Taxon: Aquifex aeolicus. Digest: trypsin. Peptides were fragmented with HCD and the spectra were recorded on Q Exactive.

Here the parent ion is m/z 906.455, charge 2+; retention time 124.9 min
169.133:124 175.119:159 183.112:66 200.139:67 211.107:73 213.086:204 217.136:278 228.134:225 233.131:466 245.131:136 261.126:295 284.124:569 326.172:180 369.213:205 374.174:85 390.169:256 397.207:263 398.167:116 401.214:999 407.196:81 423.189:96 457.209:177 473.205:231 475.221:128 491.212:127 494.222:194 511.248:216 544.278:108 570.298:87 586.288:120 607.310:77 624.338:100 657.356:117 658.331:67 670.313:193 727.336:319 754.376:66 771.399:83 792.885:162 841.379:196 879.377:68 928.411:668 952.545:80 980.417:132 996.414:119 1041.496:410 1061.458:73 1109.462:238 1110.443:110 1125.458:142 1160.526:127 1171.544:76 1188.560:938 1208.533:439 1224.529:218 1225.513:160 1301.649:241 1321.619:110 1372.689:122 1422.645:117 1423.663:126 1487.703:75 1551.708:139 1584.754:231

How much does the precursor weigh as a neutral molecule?
The expression (m/z − 1.00728) × 2 evaluates to 1810.895 Da.

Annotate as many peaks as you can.
- y1+ +R, 175.119
- y3+ +PE, 401.214
- y6+ +PGD, 670.313
- y7+ +G, 727.336
- y8+ +N, 841.379
- y9+ +S, 928.411
- y10+ +L, 1041.496
- y11+ +F, 1188.560
- y12+ +I, 1301.649
- y13+ +A, 1372.689
- y14+ +D, 1487.703
- y15+ +P, 1584.754
- y15++, 792.885
- b2+ +IN, 228.134
- b5+ +PDA, 511.248
- b6+ +I, 624.338
- b7+ +F, 771.399
- y11-NH3+, 1171.544
- b2-NH3+, 211.107
- b4-NH3+, 423.189
- b5-NH3+, 494.222
- b6-NH3+, 607.310
- b7-NH3+, 754.376
- a2+, 200.139
- internal PD, 213.086
- internal PDA, 284.124
- internal PDAI, 397.207
- internal NPDA, 398.167
- internal PDAIF, 544.278
- internal PDAIFL, 657.356

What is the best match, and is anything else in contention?
INPDAIFLSNGPGDPER
Assignment confidence: 0.90
Likely co-fragmented peptide: M[Oxidation]IETIVETDDELMEK/2 at m/z 906.41, with b2+ 261.126, b3+ 390.169, y3+ 407.196, y7+ 879.377, y8+ 980.417, y9+ 1109.462, y10+ 1208.533, y11+ 1321.619, y13+ 1551.708